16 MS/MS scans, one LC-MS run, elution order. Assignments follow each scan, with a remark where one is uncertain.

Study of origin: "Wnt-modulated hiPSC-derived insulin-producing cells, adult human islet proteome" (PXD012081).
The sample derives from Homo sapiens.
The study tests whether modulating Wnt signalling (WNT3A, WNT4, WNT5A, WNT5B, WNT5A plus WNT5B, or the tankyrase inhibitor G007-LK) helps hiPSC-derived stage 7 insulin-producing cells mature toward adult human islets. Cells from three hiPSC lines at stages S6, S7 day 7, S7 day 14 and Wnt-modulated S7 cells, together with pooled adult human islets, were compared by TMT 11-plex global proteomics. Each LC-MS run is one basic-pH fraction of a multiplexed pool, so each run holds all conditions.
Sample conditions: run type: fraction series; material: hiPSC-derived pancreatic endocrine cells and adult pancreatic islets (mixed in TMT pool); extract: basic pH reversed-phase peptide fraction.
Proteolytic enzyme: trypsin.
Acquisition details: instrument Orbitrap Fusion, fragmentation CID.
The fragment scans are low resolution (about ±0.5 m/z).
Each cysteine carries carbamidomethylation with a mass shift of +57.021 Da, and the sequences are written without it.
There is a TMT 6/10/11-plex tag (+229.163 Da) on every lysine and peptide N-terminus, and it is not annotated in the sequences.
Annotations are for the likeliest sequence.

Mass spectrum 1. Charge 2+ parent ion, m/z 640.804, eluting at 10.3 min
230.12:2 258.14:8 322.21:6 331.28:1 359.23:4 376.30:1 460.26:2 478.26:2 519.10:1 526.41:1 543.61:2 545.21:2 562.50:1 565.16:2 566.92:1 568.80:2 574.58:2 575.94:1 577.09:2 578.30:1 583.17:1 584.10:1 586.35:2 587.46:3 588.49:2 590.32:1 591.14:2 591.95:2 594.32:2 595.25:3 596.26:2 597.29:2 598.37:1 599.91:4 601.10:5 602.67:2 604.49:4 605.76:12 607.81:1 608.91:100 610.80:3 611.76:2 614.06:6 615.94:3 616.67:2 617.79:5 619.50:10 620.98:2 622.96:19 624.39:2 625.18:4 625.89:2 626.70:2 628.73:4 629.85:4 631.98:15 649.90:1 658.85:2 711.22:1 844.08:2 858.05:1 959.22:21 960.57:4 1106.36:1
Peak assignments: y2 +M(+15.99)R at 322.21; b1 +E at 359.23; b3 +IE at 601.10; b6 +NED at 959.22; prec-H2O(2+) at 631.98
Potential peptides: {"EIENEDM(+15.99)R": "probable"}
Mods: oxidation on M7 | Calculated monoisotopic mass: 1279.5917 Da | Cleavages seen: 3 of 7 | Protein: Protein diaphanous homolog 1 (DIAPH1, O60610) | Order not shown by the fragments: I2-E3, N4-D6, M7-R8

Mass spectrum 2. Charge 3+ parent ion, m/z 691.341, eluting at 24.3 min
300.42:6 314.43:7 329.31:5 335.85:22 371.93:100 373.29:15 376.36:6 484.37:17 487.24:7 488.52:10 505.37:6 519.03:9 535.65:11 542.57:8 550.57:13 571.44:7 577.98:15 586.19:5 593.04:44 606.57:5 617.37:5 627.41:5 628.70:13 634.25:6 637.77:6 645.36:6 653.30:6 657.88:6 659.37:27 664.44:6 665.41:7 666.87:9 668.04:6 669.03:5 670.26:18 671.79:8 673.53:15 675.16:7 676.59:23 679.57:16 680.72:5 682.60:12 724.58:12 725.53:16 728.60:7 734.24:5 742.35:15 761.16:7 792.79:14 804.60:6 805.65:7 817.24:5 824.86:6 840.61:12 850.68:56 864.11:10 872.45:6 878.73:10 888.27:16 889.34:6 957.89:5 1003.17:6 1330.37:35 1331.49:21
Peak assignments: y3 +TPR at 373.29; y7 at 817.24; y8 +A at 888.27; y9 +D at 1003.17; y12 +PTE at 1330.37; b3 +RIQ at 627.41; b4 +D at 742.35; b4(2+) at 371.93; b7(2+) +PTE at 535.65; b8(2+) +D at 593.04; b9(2+) +A at 628.70; b11(2+) +EA at 728.60; b12(2+) +E at 792.79; b13(2+) +D at 850.68; y6-H2O at 670.26; y8+i at 889.34; y12+i at 1331.49
Potential peptides: {"RIQDPTEDAEAEDTPR": "secure"}
Mods: only the fixed ones | Calculated monoisotopic mass: 2071.0021 Da | Cleavages seen: 8 of 15 | Protein: Histone-lysine N-methyltransferase NSD2 (NSD2, O96028) | Order not shown by the fragments: R1-Q3, P5-E7, E10-A11, T14-R16

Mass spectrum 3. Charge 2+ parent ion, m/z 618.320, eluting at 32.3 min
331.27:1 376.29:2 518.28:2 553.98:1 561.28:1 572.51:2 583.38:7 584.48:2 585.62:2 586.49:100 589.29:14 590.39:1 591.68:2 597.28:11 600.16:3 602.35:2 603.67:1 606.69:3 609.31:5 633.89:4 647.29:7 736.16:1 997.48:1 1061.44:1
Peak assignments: y5 at 647.29; b3 +MID at 589.29; b7 at 1061.44; prec-H2O(2+) at 609.31; b3+i at 590.39
Potential peptides: {"MIDM(+15.99)PVER": "probable"}
Mods: oxidation on M4 | Calculated monoisotopic mass: 1234.6253 Da | Cleavages seen: 2 of 7 | Protein: RNA-binding protein with serine-rich domain 1 (RNPS1, Q15287) | Order not shown by the fragments: M1-D3, M4-E7

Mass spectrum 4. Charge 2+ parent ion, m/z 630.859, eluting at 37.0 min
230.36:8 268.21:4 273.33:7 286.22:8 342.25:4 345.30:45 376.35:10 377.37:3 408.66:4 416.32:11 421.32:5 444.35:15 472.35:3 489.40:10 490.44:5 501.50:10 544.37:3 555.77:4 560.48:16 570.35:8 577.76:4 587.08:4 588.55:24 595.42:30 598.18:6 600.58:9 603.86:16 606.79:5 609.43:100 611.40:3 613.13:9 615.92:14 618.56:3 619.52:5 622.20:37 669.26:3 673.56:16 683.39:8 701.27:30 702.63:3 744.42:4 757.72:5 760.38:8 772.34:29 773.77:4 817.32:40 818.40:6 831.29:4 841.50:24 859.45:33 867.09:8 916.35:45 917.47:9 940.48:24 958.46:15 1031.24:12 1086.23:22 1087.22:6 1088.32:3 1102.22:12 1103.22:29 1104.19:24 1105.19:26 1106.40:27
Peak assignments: y4 at 489.40; y7 +SLA at 760.38; y8 +G at 817.32; y9 +V at 916.35; b1 +D at 345.30; b2 +V at 444.35; b5 +GSL at 701.27; b6 +A at 772.34; b7 +S at 859.45; b8 +V at 958.46; y4-NH3 at 472.35; b4-H2O at 570.35; b5-H2O at 683.39; b7-H2O at 841.50; b8-H2O at 940.48; a2 at 416.32; a6 at 744.42; y5 or a4 at 560.48; prec-H2O(2+) at 622.20; y8+i at 818.40; y9+i at 917.47
Potential peptides: {"DVGSLASVQR": "secure"}
Mods: only the fixed ones | Calculated monoisotopic mass: 1259.7037 Da | Cleavages seen: 7 of 9 | Protein: Epiplakin (EPPK1, P58107) | Order not shown by the fragments: S4-L5, Q9-R10

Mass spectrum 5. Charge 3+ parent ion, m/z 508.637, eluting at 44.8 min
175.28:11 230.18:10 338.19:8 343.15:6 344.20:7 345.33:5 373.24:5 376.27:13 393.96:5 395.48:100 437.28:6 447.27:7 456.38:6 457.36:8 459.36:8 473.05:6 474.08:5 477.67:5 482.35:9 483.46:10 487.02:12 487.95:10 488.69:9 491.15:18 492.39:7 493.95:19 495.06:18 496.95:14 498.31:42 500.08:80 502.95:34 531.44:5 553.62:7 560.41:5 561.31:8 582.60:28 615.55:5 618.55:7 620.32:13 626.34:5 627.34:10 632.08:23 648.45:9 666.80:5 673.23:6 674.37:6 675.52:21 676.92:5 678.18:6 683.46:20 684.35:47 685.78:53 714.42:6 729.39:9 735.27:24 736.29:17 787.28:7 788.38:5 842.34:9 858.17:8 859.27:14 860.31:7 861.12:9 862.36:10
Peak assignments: y1 +R at 175.28; y5 at 531.44; y7 +GF at 735.27; b2 +SK at 674.37; b3(2+) +D at 395.48; b7(2+) at 582.60; b8(2+) +V at 632.08; b9(2+) +S at 675.52; y3-H2O at 343.15; y3-NH3 at 344.20; prec-H2O(3+) at 502.95
Potential peptides: {"SKDGFLGVSR": "secure"}
Mods: only the fixed ones | Calculated monoisotopic mass: 1522.8873 Da | Cleavages seen: 6 of 9 | Protein: Selenoprotein N (SELENON, Q9NZV5) | Order not shown by the fragments: S1-K2, G4-F5, L6-G7

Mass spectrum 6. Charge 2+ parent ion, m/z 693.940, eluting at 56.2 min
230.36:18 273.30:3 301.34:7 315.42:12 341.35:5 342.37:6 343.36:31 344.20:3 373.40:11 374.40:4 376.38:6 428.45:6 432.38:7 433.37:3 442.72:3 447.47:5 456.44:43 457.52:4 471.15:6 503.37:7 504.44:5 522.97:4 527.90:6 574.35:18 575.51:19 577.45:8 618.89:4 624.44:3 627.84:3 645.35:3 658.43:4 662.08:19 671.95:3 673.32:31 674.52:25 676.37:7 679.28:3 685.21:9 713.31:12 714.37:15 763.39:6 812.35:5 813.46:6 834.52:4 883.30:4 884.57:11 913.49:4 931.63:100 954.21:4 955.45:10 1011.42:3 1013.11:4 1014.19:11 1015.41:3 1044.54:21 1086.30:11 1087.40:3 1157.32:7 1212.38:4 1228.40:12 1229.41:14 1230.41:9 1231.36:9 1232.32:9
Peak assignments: y1 +K at 376.38; y8 at 1044.54; y8(2+) at 522.97; b1 +I at 343.36; b8 at 1011.42; y7-NH3 at 913.49; a1 at 315.42
Potential peptides: {"INEVLAAAK": "uncertain"}

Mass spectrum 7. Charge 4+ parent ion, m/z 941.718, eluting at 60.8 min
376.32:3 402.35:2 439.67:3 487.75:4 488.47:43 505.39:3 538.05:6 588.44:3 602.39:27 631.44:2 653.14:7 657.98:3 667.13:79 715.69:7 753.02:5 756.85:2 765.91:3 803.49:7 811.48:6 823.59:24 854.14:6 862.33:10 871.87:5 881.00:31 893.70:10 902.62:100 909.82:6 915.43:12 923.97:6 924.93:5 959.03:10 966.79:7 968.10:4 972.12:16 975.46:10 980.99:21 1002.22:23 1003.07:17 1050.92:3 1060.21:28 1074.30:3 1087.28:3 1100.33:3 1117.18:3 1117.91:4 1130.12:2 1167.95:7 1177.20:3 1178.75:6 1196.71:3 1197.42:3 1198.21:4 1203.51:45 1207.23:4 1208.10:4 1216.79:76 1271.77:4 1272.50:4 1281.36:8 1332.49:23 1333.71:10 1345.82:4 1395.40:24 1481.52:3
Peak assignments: y5 at 862.33; y15(2+) at 902.62; y16(2+) +L at 959.03; y17(2+) +S at 1002.22; y18(2+) +D at 1060.21; y20(2+) +TD at 1167.95; y22(2+) +EP at 1281.36; y24(2+) +VE at 1395.40; b5 at 975.46; b5(2+) at 488.47; b7 +VE at 1203.51; b7(2+) at 602.39; b10(2+) +EPT at 765.91; b11(2+) +D at 823.59; b12(2+) +D at 881.00; b14(2+) +SL at 980.99; y18-H2O(2+) at 1050.92; b13-H2O(2+) at 915.43; b14-H2O(2+) at 972.12; b8(2+) or y10(2+) at 667.13; y21(2+) or b19(2+) at 1216.79; y10 or b8 at 1332.49
Potential peptides: {"SKEGDVEEPTDDSLPTTGDAGGREPMEEK": "secure"}
Mods: only the fixed ones | Calculated monoisotopic mass: 3762.8350 Da | Cleavages seen: 9 of 28 | Protein: General transcription factor 3C polypeptide 4 (GTF3C4, Q9UKN8) | Order not shown by the fragments: S1-D5, V6-E7, E8-P9, P15-E24, P25-K29

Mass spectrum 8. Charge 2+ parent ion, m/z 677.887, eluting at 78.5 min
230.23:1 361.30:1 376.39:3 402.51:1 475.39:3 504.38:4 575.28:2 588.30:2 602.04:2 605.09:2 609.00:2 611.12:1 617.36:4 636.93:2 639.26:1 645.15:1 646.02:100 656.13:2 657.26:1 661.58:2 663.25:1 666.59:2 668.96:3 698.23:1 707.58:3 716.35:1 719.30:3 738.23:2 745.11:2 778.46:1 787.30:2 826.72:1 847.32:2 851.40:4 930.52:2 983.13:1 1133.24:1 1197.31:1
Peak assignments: y1 +K at 376.39; y3 +GA at 504.38; y4 +L at 617.36; b5 at 851.40; prec-H2O(2+) at 668.96
Potential peptides: {"MM(+15.99)MVLGAK": "uncertain", "M(+15.99)MMVLGAK": "outside chance", "MMM(+15.99)VLGAK": "outside chance"}
Protein: Chromodomain-helicase-DNA-binding protein 4 (CHD4, Q14839)

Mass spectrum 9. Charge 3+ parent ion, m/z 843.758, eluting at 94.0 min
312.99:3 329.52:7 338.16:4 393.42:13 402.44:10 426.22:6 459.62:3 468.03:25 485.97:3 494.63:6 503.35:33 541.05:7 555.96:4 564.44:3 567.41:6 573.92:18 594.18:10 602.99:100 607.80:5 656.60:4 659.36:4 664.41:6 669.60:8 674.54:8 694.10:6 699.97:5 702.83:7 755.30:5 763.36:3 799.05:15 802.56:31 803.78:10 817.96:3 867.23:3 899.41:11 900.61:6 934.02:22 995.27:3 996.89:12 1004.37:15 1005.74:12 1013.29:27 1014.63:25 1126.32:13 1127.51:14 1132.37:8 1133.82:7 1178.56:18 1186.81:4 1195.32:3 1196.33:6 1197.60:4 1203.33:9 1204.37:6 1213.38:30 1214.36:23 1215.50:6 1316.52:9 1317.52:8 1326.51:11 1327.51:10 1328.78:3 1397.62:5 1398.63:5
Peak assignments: y7 at 899.41; y8 +N at 1013.29; y9 +L at 1126.32; y10 +S at 1213.38; y11 +L at 1326.51; y12 +A at 1397.62; y13(2+) +Q at 763.36; y14(2+) +A at 799.05; y18(2+) at 1014.63; b6 at 802.56; b8 +MA at 1004.37; b9 +Q at 1132.37; b10 +A at 1203.33; b11 +L at 1316.52; b20(2+) at 1178.56; y18-H2O(2+) or y18-NH3(2+) at 1005.74; b10+i at 1204.37; y10+i at 1214.36; b11+i at 1317.52; y11+i at 1327.51; y12+i at 1398.63
Potential peptides: {"GNTATQMAQALSLNTEEDIHR": "secure"}
Mods: only the fixed ones | Calculated monoisotopic mass: 2528.2492 Da | Cleavages seen: 11 of 20 | Protein: Serpin B9 (SERPINB9, P50453) | Order not shown by the fragments: G1-T3, A4-Q6, T15-H20

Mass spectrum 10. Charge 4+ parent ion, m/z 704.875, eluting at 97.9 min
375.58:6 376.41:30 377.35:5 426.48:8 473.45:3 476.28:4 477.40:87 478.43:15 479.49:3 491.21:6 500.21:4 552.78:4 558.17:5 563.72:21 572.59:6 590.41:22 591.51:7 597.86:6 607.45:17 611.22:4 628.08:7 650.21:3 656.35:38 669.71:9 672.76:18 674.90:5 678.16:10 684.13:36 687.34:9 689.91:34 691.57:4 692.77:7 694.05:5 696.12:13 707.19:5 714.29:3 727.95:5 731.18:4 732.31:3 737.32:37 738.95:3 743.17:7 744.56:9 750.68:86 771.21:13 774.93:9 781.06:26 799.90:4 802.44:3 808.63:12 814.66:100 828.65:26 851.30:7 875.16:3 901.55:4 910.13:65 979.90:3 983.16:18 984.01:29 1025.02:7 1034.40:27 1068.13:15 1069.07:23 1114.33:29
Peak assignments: y1 +K at 376.41; y2 +T at 477.40; y3 +I at 590.41; y4 +C at 750.68; y5(2+) +T at 426.48; y9(2+) at 696.12; y13(3+) at 684.13; b7(2+) at 563.72; b9(2+) +EG at 656.35; b11(2+) +DN at 771.21; b12(2+) +D at 828.65; b13(2+) +Y at 910.13; b15(2+) +FT at 1034.40; b16(2+) +C at 1114.33; y10-H2O(2+) at 744.56; y1+i at 377.35; y2+i at 478.43; y3+i at 591.51
Potential peptides: {"AAGEPIKEGDNDYFTCITK": "secure"}
Mods: only the fixed ones | Calculated monoisotopic mass: 2815.4671 Da | Cleavages seen: 12 of 18 | Protein: DnaJ homolog subfamily C member 2 (DNAJC2, Q99543) | Order not shown by the fragments: A1-I6, E8-G9

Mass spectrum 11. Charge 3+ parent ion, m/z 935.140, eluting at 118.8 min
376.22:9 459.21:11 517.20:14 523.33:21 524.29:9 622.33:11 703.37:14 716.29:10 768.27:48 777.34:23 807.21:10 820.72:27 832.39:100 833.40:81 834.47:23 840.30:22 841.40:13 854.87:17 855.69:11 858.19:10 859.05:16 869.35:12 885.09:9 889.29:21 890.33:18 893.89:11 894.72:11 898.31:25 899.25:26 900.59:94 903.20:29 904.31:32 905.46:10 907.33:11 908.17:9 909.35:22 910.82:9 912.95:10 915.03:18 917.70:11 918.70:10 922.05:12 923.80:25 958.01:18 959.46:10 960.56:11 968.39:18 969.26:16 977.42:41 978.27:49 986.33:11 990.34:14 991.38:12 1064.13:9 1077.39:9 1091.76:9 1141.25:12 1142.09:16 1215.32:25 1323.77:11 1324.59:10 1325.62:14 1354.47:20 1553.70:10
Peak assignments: y1 +K at 376.22; y2 +F at 523.33; y3 +V at 622.33; y5 +PI at 832.39; y7 +SA at 990.34; y8 +S at 1077.39; b3 +AGT at 459.21; b13(2+) at 703.37; b15(2+) +FS at 820.72; b17(2+) +SS at 907.33; b19(2+) +SA at 986.33; b21(2+) +PI at 1091.76; b22(2+) +V at 1141.25; b16-H2O(2+) at 854.87; b17-H2O(2+) at 898.31; b19-H2O(2+) at 977.42; y2+i at 524.29
Potential peptides: {"AGTPSGSSADEDTFSSSSAPIVFK": "probable"}
Mods: only the fixed ones | Calculated monoisotopic mass: 2802.3965 Da | Cleavages seen: 9 of 23 | Protein: Suppressor of cytokine signaling 6 (SOCS6, O14544) | Order not shown by the fragments: A1-T3, P4-T13, F14-S15, S18-A19, P20-I21

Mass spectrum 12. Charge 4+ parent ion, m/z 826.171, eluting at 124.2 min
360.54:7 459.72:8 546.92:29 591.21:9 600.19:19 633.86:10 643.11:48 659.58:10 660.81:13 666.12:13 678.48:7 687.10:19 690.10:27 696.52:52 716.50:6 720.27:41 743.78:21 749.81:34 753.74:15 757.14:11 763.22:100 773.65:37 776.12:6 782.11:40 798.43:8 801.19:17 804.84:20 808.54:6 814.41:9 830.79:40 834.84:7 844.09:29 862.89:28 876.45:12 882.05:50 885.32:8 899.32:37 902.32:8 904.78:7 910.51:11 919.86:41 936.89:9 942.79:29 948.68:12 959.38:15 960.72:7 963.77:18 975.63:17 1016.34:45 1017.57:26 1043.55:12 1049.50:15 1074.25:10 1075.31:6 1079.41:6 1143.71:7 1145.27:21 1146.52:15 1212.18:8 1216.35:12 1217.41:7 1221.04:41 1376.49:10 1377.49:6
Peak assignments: y3 +GQR at 360.54; y6 +LSV at 659.58; y7 +N at 773.65; y14(2+) at 753.74; y18(3+) at 743.78; y20(2+) +PD at 1221.04; y20(3+) at 814.41; y23(3+) +SAL at 904.78; b4 at 678.48; b5 +A at 749.81; b9(2+) at 716.50; b11(2+) +LD at 830.79; b12(2+) +H at 899.32; b13(2+) +E at 963.77; b13(3+) at 643.11; b14(3+) +C at 696.52; b15(2+) +A at 1079.41; b16(2+) +E at 1143.71; b16(3+) at 763.22; b18(3+) +GG at 801.19; b19(3+) +E at 844.09; b20(3+) +N at 882.05; b21(3+) +L at 919.86; y19(3+) or b17(3+) at 782.11; b25(3+) or b14(2+) at 1043.55
Potential peptides: {"DFVSALPDKLDHECAEGGENLSVGQR": "secure"}
Mods: only the fixed ones | Calculated monoisotopic mass: 3300.6450 Da | Cleavages seen: 17 of 25 | Protein: Multidrug resistance-associated protein 1 (ABCC1, P33527) | Order not shown by the fragments: D1-V3, P7-D8, L10-D11, S22-V23, G24-R26

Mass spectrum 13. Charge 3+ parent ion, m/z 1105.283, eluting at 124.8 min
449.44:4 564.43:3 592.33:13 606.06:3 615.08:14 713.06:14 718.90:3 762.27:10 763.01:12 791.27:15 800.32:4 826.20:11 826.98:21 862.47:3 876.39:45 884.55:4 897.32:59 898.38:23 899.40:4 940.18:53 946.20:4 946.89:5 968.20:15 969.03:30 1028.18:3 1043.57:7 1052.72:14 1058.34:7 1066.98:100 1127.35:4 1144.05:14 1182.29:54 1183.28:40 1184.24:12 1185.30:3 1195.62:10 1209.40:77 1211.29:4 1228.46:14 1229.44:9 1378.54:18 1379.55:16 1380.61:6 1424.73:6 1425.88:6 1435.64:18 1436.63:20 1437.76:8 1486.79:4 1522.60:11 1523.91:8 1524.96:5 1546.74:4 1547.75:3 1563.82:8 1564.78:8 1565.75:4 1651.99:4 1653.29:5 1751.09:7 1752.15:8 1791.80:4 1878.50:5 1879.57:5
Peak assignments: y7 at 800.32; y8 +P at 897.32; y11 +PGM at 1182.29; y13 +PV at 1378.54; y14 +G at 1435.64; y21(2+) at 1043.57; b8(2+) at 564.43; b9 +T at 1228.46; b9(2+) at 615.08; b11 +PV at 1424.73; b11(2+) at 713.06; b12 +V at 1523.91; b12(2+) at 762.27; b13(2+) +G at 791.27; b14 +A at 1651.99; b14(2+) at 826.98; b15(2+) +V at 876.39; b16(2+) +Q at 940.18; b17(2+) +G at 969.03; b19(2+) +PV at 1066.98; b21(2+) +PG at 1144.05; b22(2+) +M at 1209.40; y8+i at 898.38; y11+i at 1183.28; b9+i at 1229.44; y13+i at 1379.55; b11+i at 1425.88; y14+i at 1436.63; b12+i at 1524.96
Potential peptides: {"KAVQGGGATPVVGAVQGPVPGMPPMTQAPR": "probable"}
Mods: only the fixed ones | Calculated monoisotopic mass: 3312.8205 Da | Cleavages seen: 13 of 29 | Protein: U1 small nuclear ribonucleoprotein A (SNRPA, P09012) | Order not shown by the fragments: K1-A8, P10-V11, P18-V19, P20-G21, P24-R30

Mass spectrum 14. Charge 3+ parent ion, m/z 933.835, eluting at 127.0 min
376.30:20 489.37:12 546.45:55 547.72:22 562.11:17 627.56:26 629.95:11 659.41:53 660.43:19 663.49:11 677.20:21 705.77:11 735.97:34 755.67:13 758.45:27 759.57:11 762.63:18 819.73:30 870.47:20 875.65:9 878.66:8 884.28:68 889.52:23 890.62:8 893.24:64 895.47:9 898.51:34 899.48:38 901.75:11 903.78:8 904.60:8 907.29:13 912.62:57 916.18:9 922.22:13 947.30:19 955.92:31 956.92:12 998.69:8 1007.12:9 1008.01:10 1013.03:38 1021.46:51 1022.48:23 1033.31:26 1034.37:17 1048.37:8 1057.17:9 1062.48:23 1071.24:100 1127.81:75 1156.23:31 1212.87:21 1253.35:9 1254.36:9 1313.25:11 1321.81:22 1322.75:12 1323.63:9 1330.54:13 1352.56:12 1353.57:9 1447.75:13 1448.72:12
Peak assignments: y1 +K at 376.30; y2 +L at 489.37; y3 +G at 546.45; y4 +L at 659.41; y5 +V at 758.45; y6 +M at 889.52; y12 at 1447.75; b9(2+) at 627.56; b10 +V at 1352.56; b11(2+) +G at 705.77; b12(2+) +N at 762.63; b14(2+) +NE at 884.28; b15(2+) +G at 912.62; b16(2+) +S at 955.92; b18(2+) +MV at 1071.24; b19(2+) +L at 1127.81; b20(2+) +G at 1156.23; b21(2+) +L at 1212.87; b7 or b17(2+) at 1021.46; y4+i at 660.43; y5+i at 759.57; y6+i at 890.62; b10+i at 1353.57; y12+i at 1448.72
Potential peptides: {"RLTGSYNTMVGNNEGSMVLGLK": "secure"}
Mods: only the fixed ones | Calculated monoisotopic mass: 2798.4825 Da | Cleavages seen: 12 of 21 | Protein: Sorting and assembly machinery component 50 homolog (SAMM50, Q9Y512) | Order not shown by the fragments: R1-M9, N13-E14

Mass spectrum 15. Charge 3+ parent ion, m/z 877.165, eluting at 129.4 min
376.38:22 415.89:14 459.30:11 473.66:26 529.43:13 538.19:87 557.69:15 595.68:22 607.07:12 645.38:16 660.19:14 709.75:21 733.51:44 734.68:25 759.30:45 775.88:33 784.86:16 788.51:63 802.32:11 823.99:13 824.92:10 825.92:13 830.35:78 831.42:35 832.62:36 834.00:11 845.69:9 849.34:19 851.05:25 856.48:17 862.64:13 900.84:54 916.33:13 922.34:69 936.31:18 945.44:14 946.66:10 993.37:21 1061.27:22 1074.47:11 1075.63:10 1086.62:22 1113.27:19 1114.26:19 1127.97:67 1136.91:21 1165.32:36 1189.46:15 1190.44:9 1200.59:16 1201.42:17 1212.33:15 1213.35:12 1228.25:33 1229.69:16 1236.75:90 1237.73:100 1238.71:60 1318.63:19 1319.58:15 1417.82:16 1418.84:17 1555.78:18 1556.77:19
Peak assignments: y1 +K at 376.38; y2 +K at 733.51; y3 +V at 832.62; y5(2+) +EL at 538.19; y7 +ED at 1318.63; y8 +V at 1417.82; y11(2+) +PWV at 900.84; y12(2+) +A at 936.31; y13(2+) +N at 993.37; y16(2+) +TGE at 1136.91; y17(2+) +G at 1165.32; b3 +AGT at 459.30; b5 +GE at 645.38; b7 +NA at 830.35; b7(2+) at 415.89; b10(2+) +PWV at 607.07; b13 +VED at 1555.78; b17(2+) at 1127.97; b14-H2O(2+) at 834.00; b6 or y9(2+) at 759.30; y2+i at 734.68; b7+i at 831.42; y7+i at 1319.58; y8+i at 1418.84; b13+i at 1556.77
Potential peptides: {"AGTGENAPWVVEDELVKK": "secure"}
Mods: only the fixed ones | Calculated monoisotopic mass: 2628.4732 Da | Cleavages seen: 12 of 17 | Protein: Tyrosine-protein kinase BAZ1B (BAZ1B, Q9UIG0) | Order not shown by the fragments: G4-E5, P8-V10, E12-D13, E14-L15

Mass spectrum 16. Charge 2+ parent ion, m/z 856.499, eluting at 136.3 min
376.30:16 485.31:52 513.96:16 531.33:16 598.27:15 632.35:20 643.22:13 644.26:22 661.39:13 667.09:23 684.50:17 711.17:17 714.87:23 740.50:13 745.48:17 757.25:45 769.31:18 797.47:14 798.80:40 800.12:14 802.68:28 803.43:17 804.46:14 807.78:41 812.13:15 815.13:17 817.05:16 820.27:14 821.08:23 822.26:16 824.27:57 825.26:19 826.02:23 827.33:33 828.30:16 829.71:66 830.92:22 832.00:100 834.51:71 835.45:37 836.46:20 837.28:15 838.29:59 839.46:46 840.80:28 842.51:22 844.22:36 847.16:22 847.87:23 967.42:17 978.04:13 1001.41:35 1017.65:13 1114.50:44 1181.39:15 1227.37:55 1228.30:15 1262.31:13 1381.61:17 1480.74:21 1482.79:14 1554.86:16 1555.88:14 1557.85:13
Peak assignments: y5 at 485.31; y6 +L at 598.27; y7 +L at 711.17; y9 +QQ at 967.42; y11 +TL at 1181.39; b3 +TAE at 531.33; b4 +T at 632.35; b5 +L at 745.48; b7 +QQ at 1001.41; b8 +L at 1114.50; b9 +L at 1227.37; b12 +PGV at 1480.74; y13 or b11 at 1381.61; b9+i at 1228.30
Potential peptides: {"TAETLQQLLPGVGR": "secure"}
Mods: only the fixed ones | Calculated monoisotopic mass: 1710.9831 Da | Cleavages seen: 7 of 13 | Protein: Adenine DNA glycosylase (MUTYH, Q9UIF7) | Order not shown by the fragments: T1-E3, P10-V12, G13-R14